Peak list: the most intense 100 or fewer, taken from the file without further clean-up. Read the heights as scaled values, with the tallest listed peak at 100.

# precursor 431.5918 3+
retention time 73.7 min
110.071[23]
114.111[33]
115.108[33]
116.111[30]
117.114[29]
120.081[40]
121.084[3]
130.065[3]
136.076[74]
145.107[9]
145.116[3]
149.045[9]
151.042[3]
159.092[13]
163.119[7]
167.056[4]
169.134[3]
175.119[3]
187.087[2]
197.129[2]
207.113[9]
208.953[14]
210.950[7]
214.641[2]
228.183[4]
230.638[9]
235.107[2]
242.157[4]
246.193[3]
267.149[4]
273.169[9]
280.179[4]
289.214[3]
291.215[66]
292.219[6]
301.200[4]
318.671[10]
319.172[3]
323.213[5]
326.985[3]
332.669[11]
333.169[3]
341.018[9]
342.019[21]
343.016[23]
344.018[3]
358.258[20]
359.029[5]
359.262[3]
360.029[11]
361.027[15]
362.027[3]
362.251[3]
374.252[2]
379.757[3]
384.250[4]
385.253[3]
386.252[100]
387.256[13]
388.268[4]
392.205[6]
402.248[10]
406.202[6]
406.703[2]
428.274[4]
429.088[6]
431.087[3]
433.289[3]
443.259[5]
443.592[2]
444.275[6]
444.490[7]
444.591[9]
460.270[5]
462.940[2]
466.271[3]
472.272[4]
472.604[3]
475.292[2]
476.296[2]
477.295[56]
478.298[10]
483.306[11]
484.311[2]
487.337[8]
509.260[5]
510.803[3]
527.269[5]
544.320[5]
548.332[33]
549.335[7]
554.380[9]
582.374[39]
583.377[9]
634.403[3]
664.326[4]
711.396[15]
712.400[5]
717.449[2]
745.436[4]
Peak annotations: tag reporter (114.11) | tag reporter (115.11) | tag reporter (116.11) | tag reporter (117.11) | immonium Y (136.08) | immonium W (159.09) | internal-PV-CO (169.13) | internal-PV (197.13) | internal-YA-CO (207.11) | y2-NH3++ (230.64) | internal-YA (235.11) | b2+ (273.17) | y1+ (291.22) | y1+ iso1 (292.22) | a3+ (358.26) | a3+ iso1 (359.26) | b3+ (386.25) | b3+ iso1 (387.26) | y2-NH3+ (460.27) | y2+ (477.30) | y2+ iso1 (478.30) | b4+ (483.31) | b4+ iso1 (484.31) | y7++ (510.80) | y3+ (548.33) | y3+ iso1 (549.34) | a5+ (554.38) | b5+ (582.37) | b5+ iso1 (583.38) | y4+ (711.40) | y4+ iso1 (712.40) | b6+ (745.44)
Call: (+144.10)-AGIPVYAWK(+144.10)
Est. probability: 0.99
Modified residues: an iTRAQ 4-plex tag on the N-terminus and an iTRAQ 4-plex tag on K9
Chemical formula: C58[13C]6H97N13[15N]2O13
Calculated mass: 1291.7532 Da
Share of listed intensity explained: 61%
Bond coverage: 7 of 8
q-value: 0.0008
Source protein: Adenosylhomocysteinase (AHCY, P23526)
Position in protein: 95-103
Protein's organism: Homo sapiens
Observed mass: 1291.754 Da

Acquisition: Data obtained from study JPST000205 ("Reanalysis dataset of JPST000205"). Sample organism: Homo sapiens. Recorded for this sample: strain: HCT116; material: cells; health: colorectal cancer; itraq mix: metastatic clone (116, 117) vs non-metastatic parent clone (114, 115). Digestion enzyme: trypsin. The instrument was LTQ Orbitrap Velos.